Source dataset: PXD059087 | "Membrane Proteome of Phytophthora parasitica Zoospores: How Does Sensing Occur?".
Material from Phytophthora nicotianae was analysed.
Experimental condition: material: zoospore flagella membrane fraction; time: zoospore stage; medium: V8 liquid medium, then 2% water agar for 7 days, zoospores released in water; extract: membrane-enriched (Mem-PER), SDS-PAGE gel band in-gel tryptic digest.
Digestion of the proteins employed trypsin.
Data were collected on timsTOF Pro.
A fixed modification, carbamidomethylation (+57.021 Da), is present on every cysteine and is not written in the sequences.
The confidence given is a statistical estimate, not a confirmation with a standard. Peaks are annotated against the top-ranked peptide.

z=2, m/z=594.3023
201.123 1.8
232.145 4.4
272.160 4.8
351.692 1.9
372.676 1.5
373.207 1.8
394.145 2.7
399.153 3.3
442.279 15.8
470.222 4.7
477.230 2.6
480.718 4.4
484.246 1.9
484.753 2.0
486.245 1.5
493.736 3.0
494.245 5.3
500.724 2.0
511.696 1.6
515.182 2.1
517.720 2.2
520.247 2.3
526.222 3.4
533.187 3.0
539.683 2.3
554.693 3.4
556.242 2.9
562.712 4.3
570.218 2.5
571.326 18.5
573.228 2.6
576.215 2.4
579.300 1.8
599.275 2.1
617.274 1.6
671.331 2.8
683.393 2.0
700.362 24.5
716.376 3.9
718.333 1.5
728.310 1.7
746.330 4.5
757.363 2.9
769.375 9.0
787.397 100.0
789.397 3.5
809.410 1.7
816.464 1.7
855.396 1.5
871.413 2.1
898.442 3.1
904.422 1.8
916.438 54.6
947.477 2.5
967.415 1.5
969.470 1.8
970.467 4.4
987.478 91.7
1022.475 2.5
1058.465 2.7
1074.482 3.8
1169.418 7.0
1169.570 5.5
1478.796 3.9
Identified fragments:
y7: 787.397
y9: 987.478
y8: 916.438
y6: 700.362
y5: 571.326
y4: 442.279
y7-H2O: 769.375
y9^2+: 494.245
b3: 272.160
b5-H2O: 470.222
b7: 746.330
y9-NH3: 970.467
y2: 232.145
y8-H2O: 898.442
b6-H2O: 599.275
y9-H2O: 969.470
b2: 201.123
b7-H2O: 728.310
b6: 617.274
a7: 718.333
Interpretation: SIAESEEPIGR
Match confidence: secure
Not ruled out: n/a
Precursor mass error: +5.9 ppm; Backbone bonds with an ion: 7 of 10; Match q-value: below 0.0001; Neutral mass: 1186.590 Da